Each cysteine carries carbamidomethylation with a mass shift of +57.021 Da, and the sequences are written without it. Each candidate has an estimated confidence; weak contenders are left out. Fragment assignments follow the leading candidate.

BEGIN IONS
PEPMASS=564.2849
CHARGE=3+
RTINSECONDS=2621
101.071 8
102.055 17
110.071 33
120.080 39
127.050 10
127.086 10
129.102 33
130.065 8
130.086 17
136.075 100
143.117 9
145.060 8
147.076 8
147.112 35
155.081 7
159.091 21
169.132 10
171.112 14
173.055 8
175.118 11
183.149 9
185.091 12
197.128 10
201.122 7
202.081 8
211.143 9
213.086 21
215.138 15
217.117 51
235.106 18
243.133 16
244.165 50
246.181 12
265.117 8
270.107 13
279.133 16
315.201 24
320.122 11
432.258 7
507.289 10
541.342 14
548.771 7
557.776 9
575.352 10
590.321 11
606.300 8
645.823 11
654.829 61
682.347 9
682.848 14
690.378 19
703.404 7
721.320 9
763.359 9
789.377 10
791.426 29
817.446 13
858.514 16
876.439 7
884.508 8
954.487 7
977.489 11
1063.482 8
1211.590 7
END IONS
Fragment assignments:
y1	147.11
y2	246.18
y3	432.26
y6	763.36
y7	876.44
y8	977.49
y9²⁺	557.78
y10	1211.59
y10²⁺	606.30
y11²⁺	654.83
y14²⁺	789.38
b2	171.11
y1-H2O	129.10
y1-NH3	130.09
y9-H2O²⁺	548.77
y11-H2O²⁺	645.82
a2	143.12
int. GPD	270.11
imm(E)	102.06
imm(H)	110.07
imm(W)	159.09
Putative peptide: IGPDPPHTLSDEWVK, 99%
Formula: C77H115N19O24
Share of listed intensity explained: 33%
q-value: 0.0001
Protein match: Cytochrome c oxidase subunit 4 isoform 1, mitochondrial-like (LOC116297861, A0A6P8I3G1)
Observed mass: 1689.833 Da
Order not shown by the fragments: P3-D4, S10-E12

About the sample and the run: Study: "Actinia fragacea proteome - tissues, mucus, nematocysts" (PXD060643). The sample was sourced from Actinia fragacea. Sample conditions: extract: SDT buffer protein extract, trypsin digest. Digestion was done with trypsin. The peptide ions were fragmented by HCD; the mass spectrometer was Q Exactive HF.